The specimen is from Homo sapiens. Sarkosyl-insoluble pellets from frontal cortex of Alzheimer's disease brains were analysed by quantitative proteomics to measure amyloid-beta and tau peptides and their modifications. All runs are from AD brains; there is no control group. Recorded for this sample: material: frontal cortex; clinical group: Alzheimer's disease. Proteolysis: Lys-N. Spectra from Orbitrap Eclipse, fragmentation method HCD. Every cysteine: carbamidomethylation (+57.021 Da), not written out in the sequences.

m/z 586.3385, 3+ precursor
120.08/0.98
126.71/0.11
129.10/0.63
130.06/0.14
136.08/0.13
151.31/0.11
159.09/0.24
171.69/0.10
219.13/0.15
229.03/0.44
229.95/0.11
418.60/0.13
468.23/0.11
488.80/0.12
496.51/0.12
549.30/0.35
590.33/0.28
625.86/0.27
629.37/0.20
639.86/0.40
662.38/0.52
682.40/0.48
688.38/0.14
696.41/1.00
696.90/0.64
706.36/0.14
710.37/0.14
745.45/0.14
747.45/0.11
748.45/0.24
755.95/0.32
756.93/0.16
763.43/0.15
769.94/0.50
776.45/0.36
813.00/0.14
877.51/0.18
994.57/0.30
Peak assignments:
y2 219.13
y8 994.57
b5 549.30
b6 662.38
b7 763.43
b10++ 590.33
b11++ 639.86
b12++ 696.41
b13++ 769.94
int(PYRVI) 629.37
int(PYRVIF) 776.45
immonium F 120.08
immonium Y 136.08
Rank 1: KGTVYLTPYRVIFLS
Reliability: very strong
Mods: none | Precursor mass error: +0.8 ppm | Intensity explained: 49% | Bonds covered: 7 of 14 | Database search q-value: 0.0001 | Protein's organism: Homo sapiens | Observed mass: 1755.994 Da